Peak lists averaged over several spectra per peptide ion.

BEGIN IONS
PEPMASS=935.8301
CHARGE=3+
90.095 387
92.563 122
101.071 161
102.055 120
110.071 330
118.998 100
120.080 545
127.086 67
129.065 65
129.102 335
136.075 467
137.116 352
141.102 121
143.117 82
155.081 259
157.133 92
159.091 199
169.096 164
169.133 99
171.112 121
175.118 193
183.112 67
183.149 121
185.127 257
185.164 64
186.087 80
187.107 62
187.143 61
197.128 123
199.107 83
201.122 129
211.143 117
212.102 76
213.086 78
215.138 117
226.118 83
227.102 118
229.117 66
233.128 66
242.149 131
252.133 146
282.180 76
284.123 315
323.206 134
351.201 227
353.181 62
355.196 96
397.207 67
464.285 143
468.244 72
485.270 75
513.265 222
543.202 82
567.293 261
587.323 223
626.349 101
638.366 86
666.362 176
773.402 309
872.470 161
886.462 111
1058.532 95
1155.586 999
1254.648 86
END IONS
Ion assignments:
175.118: y1
587.323: y6
773.402: y7
872.470: y8
1058.532: y10
1155.586: y11
1254.648: y12
185.127: b2
513.265: b6
626.349: b7
886.462: b9
157.133: a2
485.270: a6
186.087: int(GGA)
242.149: int(GAL)
252.133: int(PPG)
282.180: int(ALP)
284.123: int(PGE)
351.201: int(PPGV)
464.285: int(PPGVL)
567.293: int(PPGVLC)
101.071: imm(Q)
102.055: imm(E)
136.075: imm(Y)
159.091: imm(W)
Shortlist:
#1 IAAEGALPYPPGVLCVVPGEVWGGAVQR 0.90
Modifications: none
Formula: C129H201N33O35S
Bond coverage: 11 of 27
From protein: Constitutive ornithine decarboxylase (speC, P21169)

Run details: The sample was obtained from Escherichia coli. Tandem mass spectra were obtained by HCD.